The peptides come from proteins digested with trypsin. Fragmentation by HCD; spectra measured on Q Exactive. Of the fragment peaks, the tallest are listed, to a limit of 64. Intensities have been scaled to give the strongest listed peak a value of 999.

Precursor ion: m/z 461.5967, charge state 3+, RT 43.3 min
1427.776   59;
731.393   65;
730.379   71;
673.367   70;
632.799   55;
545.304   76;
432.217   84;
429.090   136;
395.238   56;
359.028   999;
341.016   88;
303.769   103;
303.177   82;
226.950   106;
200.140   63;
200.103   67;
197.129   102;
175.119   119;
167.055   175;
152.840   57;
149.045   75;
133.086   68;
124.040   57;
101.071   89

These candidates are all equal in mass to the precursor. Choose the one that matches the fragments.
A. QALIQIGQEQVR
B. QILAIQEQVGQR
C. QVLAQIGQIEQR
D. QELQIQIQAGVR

QVLAQIGQIEQR, labeled C. b and y ions matched in the spectrum: 2 for A, 2 for B, 6 for C and 1 for D.

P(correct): 99%
Interpreted peaks: a1 101.071; y1 175.119; a2 200.140; y2 303.177; y3 432.217; y4 545.304; y5 673.367; y6 730.379